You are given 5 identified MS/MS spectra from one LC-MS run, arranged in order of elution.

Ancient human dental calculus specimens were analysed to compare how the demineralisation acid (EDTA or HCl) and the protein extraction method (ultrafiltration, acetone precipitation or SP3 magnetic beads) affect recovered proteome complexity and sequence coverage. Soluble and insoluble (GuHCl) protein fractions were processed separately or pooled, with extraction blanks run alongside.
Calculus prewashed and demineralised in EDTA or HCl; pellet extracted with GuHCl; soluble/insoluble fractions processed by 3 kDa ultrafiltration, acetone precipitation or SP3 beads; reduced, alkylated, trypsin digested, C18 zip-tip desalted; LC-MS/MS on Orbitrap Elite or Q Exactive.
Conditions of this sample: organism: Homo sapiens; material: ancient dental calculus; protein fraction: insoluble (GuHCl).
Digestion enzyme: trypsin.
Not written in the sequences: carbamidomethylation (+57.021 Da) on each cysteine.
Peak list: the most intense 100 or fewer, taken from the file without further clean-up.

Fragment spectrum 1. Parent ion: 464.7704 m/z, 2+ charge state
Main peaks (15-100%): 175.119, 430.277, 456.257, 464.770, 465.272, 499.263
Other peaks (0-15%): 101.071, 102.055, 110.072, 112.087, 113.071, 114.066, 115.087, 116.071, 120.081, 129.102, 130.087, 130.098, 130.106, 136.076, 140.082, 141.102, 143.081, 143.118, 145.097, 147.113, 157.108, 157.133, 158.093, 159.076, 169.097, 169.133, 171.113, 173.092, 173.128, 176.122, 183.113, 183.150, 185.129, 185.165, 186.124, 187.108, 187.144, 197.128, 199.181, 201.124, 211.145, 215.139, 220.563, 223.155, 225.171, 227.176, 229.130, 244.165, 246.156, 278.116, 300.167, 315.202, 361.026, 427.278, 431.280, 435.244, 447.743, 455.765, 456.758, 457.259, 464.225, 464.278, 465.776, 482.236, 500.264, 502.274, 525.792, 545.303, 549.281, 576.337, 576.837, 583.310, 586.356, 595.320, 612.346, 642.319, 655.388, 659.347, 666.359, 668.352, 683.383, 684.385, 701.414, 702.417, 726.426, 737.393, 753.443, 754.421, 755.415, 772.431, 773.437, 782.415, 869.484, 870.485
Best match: RINDLAAR - 0.99
Modifications: none | Precursor error: +1.3 ppm | Bond coverage: 7 of 7
Ion assignments:
112.087 → imm R-NH3
115.087 → AA-CO internal
143.081 → AA internal
157.108 → y1-H2O
157.133 → LA-CO internal
158.093 → y1-NH3
175.119 → y1
176.122 → y1 13C
185.129 → LA internal
229.130 → y2-NH3
246.156 → y2
300.167 → y3-NH3
430.277 → y4
431.280 → y4 13C
455.765 → p-H2O++
456.257 → p-NH3++
456.758 → p-NH3++ 13C
457.259 → p-NH3++ 13C2
464.770 → p++
465.272 → p++ 13C
465.776 → p++ 13C2
482.236 → b4-NH3
499.263 → b4
500.264 → b4 13C
545.303 → y5
595.320 → b5-NH3
612.346 → b5
642.319 → y6-NH3
655.388 → a6
659.347 → y6
666.359 → b6-NH3
683.383 → b6
684.385 → b6 13C
726.426 → a7
737.393 → b7-NH3
754.421 → b7
772.431 → y7
773.437 → y7 13C

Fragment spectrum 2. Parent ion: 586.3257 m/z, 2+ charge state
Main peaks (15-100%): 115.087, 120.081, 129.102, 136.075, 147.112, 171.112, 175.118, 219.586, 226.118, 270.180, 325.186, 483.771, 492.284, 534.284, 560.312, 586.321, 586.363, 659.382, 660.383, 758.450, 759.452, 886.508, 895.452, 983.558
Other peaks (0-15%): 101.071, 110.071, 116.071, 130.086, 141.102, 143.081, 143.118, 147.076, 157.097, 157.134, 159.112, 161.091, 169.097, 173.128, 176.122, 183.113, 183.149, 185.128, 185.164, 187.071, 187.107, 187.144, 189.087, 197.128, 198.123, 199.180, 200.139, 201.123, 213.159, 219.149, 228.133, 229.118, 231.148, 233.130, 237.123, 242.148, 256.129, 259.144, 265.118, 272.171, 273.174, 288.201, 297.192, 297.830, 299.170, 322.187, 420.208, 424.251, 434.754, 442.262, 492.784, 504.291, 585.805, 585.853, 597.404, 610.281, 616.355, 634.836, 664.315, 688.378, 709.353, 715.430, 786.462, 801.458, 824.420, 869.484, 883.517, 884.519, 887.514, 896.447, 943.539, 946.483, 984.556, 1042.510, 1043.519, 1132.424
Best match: STPQVVSLANR - 0.99
Modifications: none | Precursor error: +1.0 ppm | Bond coverage: 6 of 10
Ion assignments:
101.071 → imm Q
161.091 → a2
175.118 → y1
176.122 → y1 13C
189.087 → b2
299.170 → LAN internal
325.186 → PQV internal
424.251 → PQVV internal
434.754 → y8-H2O++
483.771 → y9-NH3++
492.284 → y9++
492.784 → y9++ 13C
560.312 → y5
586.321 → p++
659.382 → y6
660.383 → y6 13C
758.450 → y7
759.452 → y7 13C
869.484 → y8-NH3
886.508 → y8
887.514 → y8 13C
983.558 → y9
984.556 → y9 13C

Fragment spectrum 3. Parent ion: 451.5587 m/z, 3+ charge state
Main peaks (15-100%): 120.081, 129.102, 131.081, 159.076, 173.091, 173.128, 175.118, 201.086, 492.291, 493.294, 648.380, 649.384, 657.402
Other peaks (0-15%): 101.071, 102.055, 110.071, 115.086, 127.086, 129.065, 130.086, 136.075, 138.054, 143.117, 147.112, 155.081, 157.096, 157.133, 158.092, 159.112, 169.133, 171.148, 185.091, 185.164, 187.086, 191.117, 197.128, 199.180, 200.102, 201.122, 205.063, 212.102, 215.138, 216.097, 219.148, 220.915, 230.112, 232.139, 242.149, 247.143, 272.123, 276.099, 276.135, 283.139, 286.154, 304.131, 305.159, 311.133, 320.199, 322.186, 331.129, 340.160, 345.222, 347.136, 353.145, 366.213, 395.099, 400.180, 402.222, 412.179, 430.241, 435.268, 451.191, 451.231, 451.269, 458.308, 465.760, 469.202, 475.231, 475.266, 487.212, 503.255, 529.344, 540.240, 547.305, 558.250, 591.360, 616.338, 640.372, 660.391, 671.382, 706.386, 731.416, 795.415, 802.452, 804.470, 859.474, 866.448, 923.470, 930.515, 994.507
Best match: SAAEAGAM(ox)GVGLFR - 0.99
Modifications: oxidation on M8 | Precursor error: -0.9 ppm | Bond coverage: 12 of 13
Ion assignments:
101.071 → AG-CO internal
102.055 → imm E
120.081 → imm F
129.065 → AG internal
129.102 → GV-CO internal
131.081 → a2
157.096 → GV internal
158.092 → y1-NH3
159.076 → b2
173.091 → AE-CO internal
175.118 → y1
200.102 → AGA internal
201.086 → AE internal
205.063 → M(ox)G internal
212.102 → b3-H2O
230.112 → b3
272.123 → AAE internal
276.099 → GAM(ox) internal
304.131 → M(ox)GV internal
305.159 → y2-NH3
322.186 → y2
347.136 → AGAM(ox) internal
412.179 → b5-H2O
435.268 → y3
469.202 → b6-H2O
475.266 → y4-NH3
487.212 → b6
492.291 → y4
493.294 → y4 13C
540.240 → b7-H2O
558.250 → b7
591.360 → y5
648.380 → y6
649.384 → y6 13C
731.416 → y7-CH4SO
795.415 → y7
802.452 → y8-CH4SO
859.474 → y9-CH4SO
866.448 → y8
923.470 → y9
930.515 → y10-CH4SO
994.507 → y10

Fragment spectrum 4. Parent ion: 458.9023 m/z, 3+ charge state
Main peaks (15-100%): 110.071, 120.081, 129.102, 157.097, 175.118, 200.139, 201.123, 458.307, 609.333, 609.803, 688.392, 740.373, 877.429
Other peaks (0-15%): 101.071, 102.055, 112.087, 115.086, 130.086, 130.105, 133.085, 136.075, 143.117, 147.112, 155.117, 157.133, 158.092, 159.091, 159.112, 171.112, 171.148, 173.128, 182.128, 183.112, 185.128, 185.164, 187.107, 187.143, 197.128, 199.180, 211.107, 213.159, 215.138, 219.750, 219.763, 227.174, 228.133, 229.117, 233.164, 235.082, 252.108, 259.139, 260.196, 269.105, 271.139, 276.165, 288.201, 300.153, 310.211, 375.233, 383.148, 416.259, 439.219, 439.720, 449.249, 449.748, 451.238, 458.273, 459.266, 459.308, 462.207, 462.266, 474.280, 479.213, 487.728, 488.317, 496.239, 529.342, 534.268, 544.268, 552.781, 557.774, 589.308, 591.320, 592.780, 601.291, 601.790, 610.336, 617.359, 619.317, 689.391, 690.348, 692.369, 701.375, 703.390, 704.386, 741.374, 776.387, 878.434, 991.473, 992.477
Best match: GVNLNHMFSVTR - 0.99
Modifications: none | Precursor error: -1.7 ppm | Bond coverage: 10 of 11
Ion assignments:
110.071 → imm H
112.087 → imm R-NH3
120.081 → imm F
129.102 → a2
130.105 → a2 13C
157.097 → b2
158.092 → y1-NH3
159.112 → SV-CO internal
173.128 → VT-CO internal
175.118 → y1
183.112 → VT-H2O internal
187.107 → SV internal
200.139 → NL-CO internal
201.123 → VT internal
228.133 → NL internal
252.108 → NH internal
259.139 → y2-NH3
269.105 → HM internal
271.139 → b3
276.165 → y2
375.233 → y3
383.148 → NHM internal
439.219 → y7++
439.720 → y7++ 13C
462.266 → y4
487.728 → y8-NH3++
496.239 → y8++
544.268 → y9-NH3++
552.781 → y9++
591.320 → y5-H2O
601.291 → y10-NH3++
601.790 → y10-NH3++ 13C
609.333 → y5
609.803 → y10++
610.336 → y5 13C
740.373 → y6
741.374 → y6 13C
877.429 → y7
878.434 → y7 13C
991.473 → y8
992.477 → y8 13C

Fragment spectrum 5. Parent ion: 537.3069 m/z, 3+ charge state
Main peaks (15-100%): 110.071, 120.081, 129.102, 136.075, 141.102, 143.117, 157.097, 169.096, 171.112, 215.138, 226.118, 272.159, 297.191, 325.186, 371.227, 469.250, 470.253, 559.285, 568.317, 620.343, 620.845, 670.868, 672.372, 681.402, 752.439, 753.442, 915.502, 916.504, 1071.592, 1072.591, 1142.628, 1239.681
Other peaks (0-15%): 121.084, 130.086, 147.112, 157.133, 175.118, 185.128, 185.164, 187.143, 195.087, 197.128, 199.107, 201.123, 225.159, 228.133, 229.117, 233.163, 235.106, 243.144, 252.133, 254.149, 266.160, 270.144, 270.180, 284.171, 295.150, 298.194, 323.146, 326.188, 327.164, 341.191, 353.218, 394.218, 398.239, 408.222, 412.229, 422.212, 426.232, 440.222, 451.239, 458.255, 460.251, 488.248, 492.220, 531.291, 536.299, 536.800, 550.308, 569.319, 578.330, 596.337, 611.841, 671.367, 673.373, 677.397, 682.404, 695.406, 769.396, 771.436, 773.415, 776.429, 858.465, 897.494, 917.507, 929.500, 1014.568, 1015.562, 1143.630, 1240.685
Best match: VGITPAGVYALVGAGHK - 0.99
Modifications: none | Precursor error: +0.1 ppm | Bond coverage: 15 of 16
Ion assignments:
110.071 → imm H
129.102 → a2
130.086 → y1-NH3
136.075 → imm Y
141.102 → PA-CO internal
143.117 → GI-CO internal
147.112 → y1
157.097 → b2
157.133 → AL-CO internal
169.096 → PA internal
171.112 → GI internal
185.128 → AL internal
187.143 → IT-CO internal
195.087 → GH internal
197.128 → IT-H2O internal
199.107 → TP internal
215.138 → IT internal
226.118 → PAG internal
228.133 → AGV internal
235.106 → YA internal
252.133 → TPA-H2O internal
254.149 → GIT-H2O internal
266.160 → y2-H2O
270.144 → TPA internal
270.180 → b3
272.159 → GIT internal
284.171 → y2
323.146 → GAGH internal
325.186 → PAGV internal
326.188 → PAGV internal 13C
327.164 → TPAG internal
341.191 → y3
353.218 → b4-H2O
371.227 → b4
394.218 → y4-H2O
412.229 → y4
458.255 → y9++
469.250 → y5
470.253 → y5 13C
488.248 → PAGVY internal
559.285 → PAGVYA internal
568.317 → y6
569.319 → y6 13C
578.330 → b7-H2O
596.337 → b7
620.343 → y13++
620.845 → y13++ 13C
670.868 → y14++
671.367 → y14++ 13C
677.397 → b8-H2O
681.402 → y7
682.404 → y7 13C
695.406 → b8
752.439 → y8
753.442 → y8 13C
858.465 → b9
915.502 → y9
916.504 → y9 13C
917.507 → y9 13C2
929.500 → b10
1014.568 → y10
1015.562 → y10 13C
1071.592 → y11
1072.591 → y11 13C
1142.628 → y12
1143.630 → y12 13C
1239.681 → y13
1240.685 → y13 13C